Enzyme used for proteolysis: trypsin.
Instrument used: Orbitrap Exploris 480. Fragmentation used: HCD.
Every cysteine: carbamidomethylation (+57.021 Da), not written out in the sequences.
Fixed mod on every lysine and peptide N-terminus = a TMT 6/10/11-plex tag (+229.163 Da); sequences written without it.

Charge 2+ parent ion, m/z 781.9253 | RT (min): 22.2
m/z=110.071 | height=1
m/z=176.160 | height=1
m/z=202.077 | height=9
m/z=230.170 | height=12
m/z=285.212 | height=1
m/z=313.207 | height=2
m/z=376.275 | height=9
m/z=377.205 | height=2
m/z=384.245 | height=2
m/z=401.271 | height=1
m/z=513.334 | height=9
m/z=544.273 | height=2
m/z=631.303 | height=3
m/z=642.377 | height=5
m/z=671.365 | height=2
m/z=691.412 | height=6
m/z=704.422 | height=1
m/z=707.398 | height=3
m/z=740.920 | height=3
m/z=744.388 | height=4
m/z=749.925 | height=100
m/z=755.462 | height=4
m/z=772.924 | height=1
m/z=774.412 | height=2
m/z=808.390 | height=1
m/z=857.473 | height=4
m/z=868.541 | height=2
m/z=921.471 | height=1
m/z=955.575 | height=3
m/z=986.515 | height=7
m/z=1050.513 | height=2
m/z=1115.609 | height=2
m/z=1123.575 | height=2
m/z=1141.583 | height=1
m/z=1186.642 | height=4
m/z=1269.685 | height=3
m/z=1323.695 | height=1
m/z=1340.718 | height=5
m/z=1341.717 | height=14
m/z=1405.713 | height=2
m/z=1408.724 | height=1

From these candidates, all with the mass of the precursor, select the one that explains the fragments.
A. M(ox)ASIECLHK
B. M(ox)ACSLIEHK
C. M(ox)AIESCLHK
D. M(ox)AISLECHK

The peptide is M(ox)ACSLIEHK (B).

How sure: 0.99
Peak assignments: immonium H = 110.071 | cleaved tag = 230.170 | y1 = 376.275 | b1 = 377.205 | b2-CH4SO = 384.245 | y2 = 513.334 | b3-CH4SO = 544.273 | b4-CH4SO = 631.303 | y3 = 642.377 | b5-CH4SO = 744.388 | p-CH4SO++ = 749.925 | y4 = 755.462 | p-H2O++ = 772.924 | b5 = 808.390 | b6-CH4SO = 857.473 | y5 = 868.541 | b6 = 921.471 | y6 = 955.575 | b7-CH4SO = 986.515 | b7 = 1050.513 | y7 = 1115.609 | b8-CH4SO = 1123.575 | y8 = 1186.642